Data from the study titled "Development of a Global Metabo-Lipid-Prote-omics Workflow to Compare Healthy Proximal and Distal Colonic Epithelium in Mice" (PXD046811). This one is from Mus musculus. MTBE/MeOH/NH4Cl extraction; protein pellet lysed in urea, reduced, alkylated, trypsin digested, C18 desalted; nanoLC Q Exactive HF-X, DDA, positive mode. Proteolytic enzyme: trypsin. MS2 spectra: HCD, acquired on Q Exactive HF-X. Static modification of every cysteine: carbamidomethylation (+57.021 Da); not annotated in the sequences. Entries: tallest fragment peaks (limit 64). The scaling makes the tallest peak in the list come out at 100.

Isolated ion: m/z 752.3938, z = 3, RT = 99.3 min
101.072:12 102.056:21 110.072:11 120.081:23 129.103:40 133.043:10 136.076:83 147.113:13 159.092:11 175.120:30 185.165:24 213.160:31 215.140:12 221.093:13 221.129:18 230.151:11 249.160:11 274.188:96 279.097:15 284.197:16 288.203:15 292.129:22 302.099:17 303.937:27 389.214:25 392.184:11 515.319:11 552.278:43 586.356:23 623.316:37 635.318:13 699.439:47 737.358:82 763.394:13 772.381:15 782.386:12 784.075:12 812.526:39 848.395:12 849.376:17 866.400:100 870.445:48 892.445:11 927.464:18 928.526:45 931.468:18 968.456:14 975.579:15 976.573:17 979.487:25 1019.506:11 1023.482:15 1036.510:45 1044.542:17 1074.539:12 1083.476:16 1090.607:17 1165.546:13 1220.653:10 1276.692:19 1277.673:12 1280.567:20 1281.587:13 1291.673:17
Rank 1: TKTALALLYDEGLENAYDVR
Est. probability: 99%
Formula: C100H159N25O34; Theoretical neutral mass: 2254.1481 Da; Mass error: +5.1 ppm; Share of listed intensity explained: 59%; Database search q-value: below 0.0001; From protein: Gamma-2-syntrophin (Sntg2, Q925E0); Organism: Mus musculus; Residues whose order the peaks leave open: T1-K2, T3-A4
Annotation:
102.056,imm(E)
136.076,imm(Y)
175.120,y1+
230.151,b2+
249.160,b5-H2O++
274.188,y2+
279.097,internal-YD
302.099,internal-DEG
389.214,y3+
392.184,internal-LYD
515.319,b5+
552.278,y4+
586.356,b6+
623.316,y5+
699.439,b7+
737.358,y6+
812.526,b8+
848.395,y7-H2O+
849.376,y7-NH3+
866.400,y7+
927.464,y16++
975.579,b9+
979.487,y8+
1036.510,y9+
1090.607,b10+
1165.546,y10+
1276.692,b12+
1280.567,y11+